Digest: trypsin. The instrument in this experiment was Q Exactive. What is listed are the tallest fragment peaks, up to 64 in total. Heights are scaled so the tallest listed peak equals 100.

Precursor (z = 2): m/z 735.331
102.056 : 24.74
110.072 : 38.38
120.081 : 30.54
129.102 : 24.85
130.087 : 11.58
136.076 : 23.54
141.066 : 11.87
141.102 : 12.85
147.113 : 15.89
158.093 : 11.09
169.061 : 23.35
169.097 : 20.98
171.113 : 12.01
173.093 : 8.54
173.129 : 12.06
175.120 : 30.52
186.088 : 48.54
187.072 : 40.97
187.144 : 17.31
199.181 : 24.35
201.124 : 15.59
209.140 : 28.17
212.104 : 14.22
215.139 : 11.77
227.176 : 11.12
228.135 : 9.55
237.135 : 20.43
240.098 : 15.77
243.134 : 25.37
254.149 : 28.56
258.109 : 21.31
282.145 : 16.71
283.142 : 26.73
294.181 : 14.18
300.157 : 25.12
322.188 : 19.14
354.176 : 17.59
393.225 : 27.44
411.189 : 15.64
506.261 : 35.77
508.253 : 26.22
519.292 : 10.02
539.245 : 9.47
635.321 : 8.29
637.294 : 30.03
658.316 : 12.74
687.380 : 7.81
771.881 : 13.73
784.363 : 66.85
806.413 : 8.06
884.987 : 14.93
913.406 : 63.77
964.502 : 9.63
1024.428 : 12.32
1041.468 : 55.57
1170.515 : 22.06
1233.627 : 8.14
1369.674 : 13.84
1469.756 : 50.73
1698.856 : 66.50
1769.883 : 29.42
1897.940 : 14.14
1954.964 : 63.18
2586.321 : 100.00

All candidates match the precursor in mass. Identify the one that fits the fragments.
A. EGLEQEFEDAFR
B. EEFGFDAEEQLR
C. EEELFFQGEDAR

Pick A, EGLEQEFEDAFR.

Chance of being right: 0.99
What each peak is: 175.120 -> y1, 322.188 -> y2, 393.225 -> y3, 508.253 -> y4, 637.294 -> y5, 784.363 -> y6, 913.406 -> y7, 1041.468 -> y8, 1170.515 -> y9, 187.072 -> b2, 300.157 -> b3, 158.093 -> y1-NH3, 169.061 -> b2-H2O, 282.145 -> b3-H2O, 411.189 -> b4-H2O, 539.245 -> b5-H2O, 102.056 -> a1, 120.081 -> Imm-F